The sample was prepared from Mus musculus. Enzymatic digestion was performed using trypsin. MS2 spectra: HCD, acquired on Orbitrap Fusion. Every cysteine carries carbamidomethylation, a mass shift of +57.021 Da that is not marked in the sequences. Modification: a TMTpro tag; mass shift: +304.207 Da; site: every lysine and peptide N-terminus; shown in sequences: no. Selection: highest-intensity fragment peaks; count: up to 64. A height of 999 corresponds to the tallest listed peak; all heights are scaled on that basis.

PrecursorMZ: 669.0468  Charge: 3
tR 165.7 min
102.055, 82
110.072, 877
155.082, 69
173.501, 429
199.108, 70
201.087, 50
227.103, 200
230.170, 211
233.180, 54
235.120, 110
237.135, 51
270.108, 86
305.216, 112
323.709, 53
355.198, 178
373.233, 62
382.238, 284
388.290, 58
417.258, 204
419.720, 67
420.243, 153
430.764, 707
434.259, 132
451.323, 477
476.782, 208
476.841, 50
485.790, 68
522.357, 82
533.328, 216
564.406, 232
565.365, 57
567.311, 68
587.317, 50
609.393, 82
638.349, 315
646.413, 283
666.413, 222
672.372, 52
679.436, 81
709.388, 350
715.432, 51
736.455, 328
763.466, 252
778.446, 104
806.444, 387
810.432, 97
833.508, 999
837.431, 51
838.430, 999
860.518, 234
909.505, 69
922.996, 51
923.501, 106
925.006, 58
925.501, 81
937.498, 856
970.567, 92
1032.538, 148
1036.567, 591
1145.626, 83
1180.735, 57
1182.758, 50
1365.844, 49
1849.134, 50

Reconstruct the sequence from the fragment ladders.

Precursor m/z 669.0468 at 3+ works out to 2004.119 Da neutral mass.

y series, read from the C-terminus, starting from water plus a proton (19.018):
y1 451.323: +432.305 = K(+304.21)
y2 522.357: +71.034 = A
y3 609.393: +87.036 = S
y4 666.413: +57.020 = G
y5 763.466: +97.053 = P
y6 860.518: +97.052 = P
Last y ion to whole peptide (MH+): 1144.61 = a gap that this step does not resolve

From a start of one proton (1.007), the b ions read from the N-terminal end:
b1 434.259: +433.252 = E with the terminal +304.21
b2 533.328: +99.069 = V
b3 646.413: +113.085 = L/I
b4 806.444: +160.031 = C(+57.02)
b6 1032.538: +226.094 = a gap that could be E + P
b7 1145.626: +113.088 = L/I

From these steps alone: EVLC{226.094}LPPGSAK. I and L are not distinguished.

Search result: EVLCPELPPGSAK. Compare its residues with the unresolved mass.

226.094 Da is PE, whose residues add up to 226.095.
Total: 2004.121 Da calculated, 2004.119 Da from the precursor.

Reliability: near certain, 99%
Labelled peaks:
m/z 102.06: E immonium
m/z 305.22: intact tag
m/z 373.23: y5-H2O++
m/z 382.24: y5++
m/z 430.76: y6++
m/z 434.26: b1
m/z 451.32: y1
m/z 522.36: y2
m/z 533.33: b2
m/z 609.39: y3
m/z 646.41: b3
m/z 666.41: y4
m/z 763.47: y5
m/z 778.45: a4
m/z 806.44: b4
m/z 860.52: y6
m/z 1032.54: b6
m/z 1145.63: b7
Probably mixed in: DFAAEVVHPGDLK/3 at m/z 669.38, with y2 564.41, b2 567.31, b3 638.35, y3 679.44, b4 709.39, y4 736.46, y5 833.51, b5 838.43, b6 937.50, y6 970.57, b7 1036.57